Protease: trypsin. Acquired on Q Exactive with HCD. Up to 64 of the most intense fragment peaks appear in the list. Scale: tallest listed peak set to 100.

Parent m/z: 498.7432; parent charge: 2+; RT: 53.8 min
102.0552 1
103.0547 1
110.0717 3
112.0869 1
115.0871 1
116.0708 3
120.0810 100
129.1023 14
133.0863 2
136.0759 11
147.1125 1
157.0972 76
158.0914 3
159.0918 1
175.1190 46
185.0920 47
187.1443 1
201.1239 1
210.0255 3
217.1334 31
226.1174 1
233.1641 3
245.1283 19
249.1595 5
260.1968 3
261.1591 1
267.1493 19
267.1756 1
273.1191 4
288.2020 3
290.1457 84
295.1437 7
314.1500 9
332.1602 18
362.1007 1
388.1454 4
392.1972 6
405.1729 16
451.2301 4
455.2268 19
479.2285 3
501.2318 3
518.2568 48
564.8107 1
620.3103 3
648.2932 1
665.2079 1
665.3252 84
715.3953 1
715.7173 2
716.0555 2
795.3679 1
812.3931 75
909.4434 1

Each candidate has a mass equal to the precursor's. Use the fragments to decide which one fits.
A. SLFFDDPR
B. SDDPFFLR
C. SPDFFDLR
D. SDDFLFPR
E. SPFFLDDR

Option: E; peptide: SPFFLDDR.

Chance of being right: 0.99
Peaks accounted for: 120.0810: Imm-F; 665.3252: y5; 290.1457: y2; 157.0972: a2; 812.3931: y6; 518.2568: y4; 185.0920: b2; 175.1190: y1; 217.1334: PF-CO internal; 245.1283: PF internal; 455.2268: y7²⁺; 267.1493: FF-CO internal; 332.1602: b3; 405.1729: y3; 314.1500: b3-H2O; 295.1437: FF internal; 392.1972: PFF internal; 273.1191: y2-NH3; 388.1454: y3-NH3; 501.2318: y4-NH3; 479.2285: b4; 620.3103: PFFLD internal; 158.0914: y1-NH3; 233.1641: FL-CO internal; 261.1591: FL internal; 795.3679: y6-NH3; 909.4434: y7; 648.2932: y5-NH3; 112.0869: Imm-R-NH3